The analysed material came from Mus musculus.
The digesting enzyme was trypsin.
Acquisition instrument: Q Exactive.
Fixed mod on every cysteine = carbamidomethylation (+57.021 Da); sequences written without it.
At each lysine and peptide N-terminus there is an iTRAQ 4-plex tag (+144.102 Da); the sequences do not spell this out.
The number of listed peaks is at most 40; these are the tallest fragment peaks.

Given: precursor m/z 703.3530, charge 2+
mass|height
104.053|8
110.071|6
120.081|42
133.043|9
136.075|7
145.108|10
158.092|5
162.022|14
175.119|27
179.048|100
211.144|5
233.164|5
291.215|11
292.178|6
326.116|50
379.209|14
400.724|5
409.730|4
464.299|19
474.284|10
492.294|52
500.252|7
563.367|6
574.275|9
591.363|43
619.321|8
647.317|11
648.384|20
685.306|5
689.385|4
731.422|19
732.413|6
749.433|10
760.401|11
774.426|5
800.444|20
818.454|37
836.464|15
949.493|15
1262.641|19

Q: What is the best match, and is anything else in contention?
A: FSLVGTSMIFC
Match confidence: 99%

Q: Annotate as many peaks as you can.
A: 179.048 y1; 326.116 y2; 292.178 b1; 379.209 b2; 492.294 b3; 591.363 b4; 648.384 b5; 749.433 b6; 836.464 b7; 474.284 b3-H2O; 731.422 b6-H2O; 818.454 b7-H2O; 949.493 b8-H2O; 464.299 a3; 563.367 a4; 104.053 imm M; 120.081 imm F; 133.043 imm C(cam); 145.108 tag ion

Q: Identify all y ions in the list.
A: y1 and y2.

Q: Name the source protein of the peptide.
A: Membrane cofactor protein (Cd46, O88174), residues 211 to 221.

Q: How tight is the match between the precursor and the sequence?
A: The computed m/z is 703.3524; the error is therefore +0.8 ppm.

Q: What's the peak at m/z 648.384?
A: The peak at m/z 648.384 is b5: the first 5 residues (FSLVG), charge 1+.